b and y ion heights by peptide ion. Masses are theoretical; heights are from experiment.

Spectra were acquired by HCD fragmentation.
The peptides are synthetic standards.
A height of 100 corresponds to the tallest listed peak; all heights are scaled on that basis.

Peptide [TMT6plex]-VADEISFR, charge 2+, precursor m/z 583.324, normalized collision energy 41
175.1190 70 y1+
322.1874 12 y2+
329.2386 31 b1+
400.2757 15 b2+
409.2194 10 y3+
515.3027 84 b3+
522.3035 36 y4+
644.3453 100 b4+
651.3461 71 y5+
757.4293 21 b5+
766.3730 7 y6+
837.4101 25 y7+
844.4614 17 b6+

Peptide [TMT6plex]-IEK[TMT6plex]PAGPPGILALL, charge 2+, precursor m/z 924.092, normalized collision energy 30
245.1860 3 y2+
343.2543 2 b1+
472.2969 3 b2+
576.3631 7 b7++
624.8895 1 b8++
653.4002 21 b9++
709.9422 51 b10++
766.4843 71 b11++
793.5182 6 y8+
802.0028 100 b12++
829.5547 8 b3+
850.5397 1 y9+
858.5449 29 b13++
997.6447 4 b5+
1018.6295 2 y11+
1054.6661 7 b6+
1418.8772 2 b10+
1531.9612 1 b11+

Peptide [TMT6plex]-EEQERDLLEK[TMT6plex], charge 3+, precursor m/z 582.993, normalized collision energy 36
359.2128 20 b1+
376.2757 70 y1+
451.2325 28 b5++
488.2554 39 b2+
501.8109 48 y6++
505.3183 100 y2+
508.7459 98 b6++
565.2880 15 b7++
566.3322 4 y7++
616.3140 33 b3+
618.4024 65 y3+
621.8300 15 b8++
630.3615 39 y8++
686.3513 39 b9++
694.8828 48 y9++
731.4865 48 y4+
745.3566 37 b4+
846.5134 33 y5+
1016.4846 2 b6+
1371.6953 4 b9+

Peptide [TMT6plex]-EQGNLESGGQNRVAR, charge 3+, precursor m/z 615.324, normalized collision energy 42
175.1190 100 y1+
246.1561 21 y2+
251.1664 4 y4++
308.1879 4 y5++
345.2245 23 y3+
359.2128 42 b1+
372.2172 3 y6++
400.7279 5 y7++
429.2386 7 y8++
472.7547 57 y9++
487.2714 25 b2+
501.3256 1 y4+
537.2759 4 y10++
544.2928 27 b3+
593.8180 4 y11++
650.8395 2 y12++
658.3358 82 b4+
679.3502 9 y13++
750.3737 8 b12++
771.4199 20 b5+
799.9078 5 b13++
835.4264 10 b14++
857.4700 2 y8+
900.4624 11 b6+
944.5021 4 y9+
987.4944 2 b7+
1044.5159 1 b8+
1073.5447 2 y10+
1101.5374 1 b9+

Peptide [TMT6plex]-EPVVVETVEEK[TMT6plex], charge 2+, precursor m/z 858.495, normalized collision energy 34
359.2128 100 b1+
376.2757 30 y1+
456.2656 13 b2+
505.3183 23 y2+
555.3340 22 b3+
634.3609 22 y3+
654.4024 27 b4+
679.3925 3 y10++
733.4293 12 y4+
753.4708 16 b5+
834.4770 25 y5+
882.5134 12 b6+
963.5196 22 y6+
983.5611 12 b7+
1062.5880 29 y7+
1082.6295 3 b8+
1161.6565 15 y8+
1211.6721 6 b9+
1260.7249 3 y9+
1340.7147 6 b10+
1357.7776 55 y10+

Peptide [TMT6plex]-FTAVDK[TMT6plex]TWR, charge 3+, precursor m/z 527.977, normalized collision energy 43
175.1190 100 y1+
361.1983 18 y2+
377.2386 39 b1+
410.2556 76 y4++
462.2459 13 y3+
467.7690 4 y5++
478.2863 38 b2+
517.3032 5 y6++
549.3234 61 b3+
552.8218 9 y7++
560.8420 30 b6++
603.3456 21 y8++
611.3658 17 b7++
648.3918 18 b4+
763.4188 39 b5+
819.5038 6 y4+
934.5308 5 y5+
1033.5992 5 y6+
1104.6364 3 y7+
1205.6840 6 y8+

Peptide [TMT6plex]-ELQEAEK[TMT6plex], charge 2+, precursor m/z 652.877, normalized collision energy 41
359.2128 100 b1+
376.2757 77 y1+
472.2969 54 b2+
505.3183 30 y2+
576.3555 41 y3+
600.3555 43 b3+
705.3980 23 y4+
729.3980 52 b4+
800.4351 28 b5+
833.4566 21 y5+
929.4777 18 b6+
946.5406 35 y6+

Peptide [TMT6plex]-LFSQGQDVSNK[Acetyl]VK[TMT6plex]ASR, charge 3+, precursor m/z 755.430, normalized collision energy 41
175.1190 46 y1+
262.1510 13 y2+
333.1881 25 y3+
343.2543 100 b1+
395.2608 5 y5++
480.3136 4 y6++
490.3227 72 b2+
537.3351 5 y7++
577.3547 50 b3+
580.8511 14 y8++
630.3853 51 y9++
687.8987 5 y10++
690.4460 20 y4+
705.4133 36 b4+
738.3882 3 b11++
762.4348 25 b5+
780.4388 15 y12++
789.5144 15 y5+
887.9841 8 y14++
890.4933 12 b6+
959.6199 10 y6+
961.5183 6 y15++
1005.5203 55 b7+
1045.5859 8 b15++
1073.6628 9 y7+
1104.5887 13 b8+
1160.6949 27 y8+
1191.6207 4 b9+
1259.7633 12 y9+
1305.6637 5 b10+
1374.7903 8 y10+
1559.8702 6 y12+

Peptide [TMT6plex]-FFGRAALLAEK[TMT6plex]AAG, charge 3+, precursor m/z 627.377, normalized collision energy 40
147.0764 5 y2+
369.2184 46 b4++
377.2386 41 b1+
440.2556 17 b6++
496.7976 22 b7++
524.3070 20 b2+
553.3396 17 b8++
575.3714 66 y4+
581.3285 20 b3+
588.8582 24 b9++
653.3795 37 b10++
704.4140 41 y5+
752.4459 12 y13++
775.4511 100 y6+
888.5352 37 y7+
992.5879 12 b7+
1001.6193 10 y8+
1072.6564 7 y9+
1143.6935 7 y10+
1305.7517 15 b10+

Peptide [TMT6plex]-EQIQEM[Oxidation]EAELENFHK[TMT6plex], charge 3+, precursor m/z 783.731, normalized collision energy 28
257.1710 46 y2++
330.7052 17 y3++
359.2128 8 b1+
376.2757 83 y1+
387.7266 38 y4++
452.2479 21 y5++
487.2714 17 b2+
508.7899 33 y6++
513.3347 100 y2+
573.3113 12 y7++
600.3555 38 b3+
608.8298 17 y8++
660.4031 33 y3+
673.3511 4 y9++
728.4140 46 b4+
746.8688 4 y10++
774.4460 58 y4+
857.4566 38 b5+
903.4886 33 y5+
987.4592 8 b14++
1004.4920 8 b6+
1016.5726 17 y6+
1133.5345 8 b7+
1145.6152 8 y7+
1204.5718 8 b8+
1216.6523 4 y8+
1333.6143 12 b9+

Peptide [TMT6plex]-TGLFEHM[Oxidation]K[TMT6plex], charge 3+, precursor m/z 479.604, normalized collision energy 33
330.6887 48 y3++
376.2757 71 y1+
388.2393 9 b2+
395.2100 3 y4++
457.7503 98 b6++
468.7442 5 y5++
501.3234 70 b3+
523.3112 41 y2+
531.2680 9 b7++
553.7969 2 y7++
648.3918 53 b4+
660.3701 8 y3+
777.4344 100 b5+
789.4127 2 y4+
914.4933 2 b6+

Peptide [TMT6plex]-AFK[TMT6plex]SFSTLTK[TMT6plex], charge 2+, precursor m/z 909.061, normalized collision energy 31
301.2073 45 b1+
376.2757 100 y1+
448.2757 24 b2+
477.3234 62 y2+
563.8367 5 b6++
590.4075 28 y3+
614.3605 11 b7++
670.9026 16 b8++
685.4264 19 y8++
691.4551 26 y4+
721.4264 14 b9++
758.9606 78 y9++
778.4872 39 y5+
805.5336 67 b3+
892.5657 25 b4+
925.5556 30 y6+
1012.5876 81 y7+
1039.6340 28 b5+
1126.6661 22 b6+
1227.7137 29 b7+
1340.7979 36 b8+
1369.8456 18 y8+
1441.8456 33 b9+
1516.9139 19 y9+

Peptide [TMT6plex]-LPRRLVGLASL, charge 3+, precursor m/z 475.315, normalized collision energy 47
132.1019 100 y1+
219.1339 49 y2+
298.7077 8 b3++
343.2543 69 b1+
376.7583 24 b4++
433.3003 12 b5++
482.8345 28 b6++
511.3452 72 b7++
567.8873 20 b8++
596.4081 7 b3+
1021.6832 5 b7+

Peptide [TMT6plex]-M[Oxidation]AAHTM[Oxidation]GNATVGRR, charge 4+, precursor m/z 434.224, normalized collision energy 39
175.1190 84 y1+
244.1586 16 y4++
294.6824 9 y5++
328.6730 23 b4++
330.2010 9 y6++
377.2056 30 b1+
379.1968 20 b5++
387.2225 20 y7++
388.2415 30 y3+
405.8719 11 y11+++
415.7332 100 y8++
429.5509 5 y12+++
448.2427 64 b2+
452.7145 7 b6++
453.2299 7 y13+++
487.3099 18 y4+
489.2509 23 y9++
519.2798 70 b3+
538.2468 14 b8++
539.7747 27 y10++
588.3576 7 y5+
608.3042 7 y11++
656.3387 11 b4+
757.3864 11 b5+
830.4591 5 y8+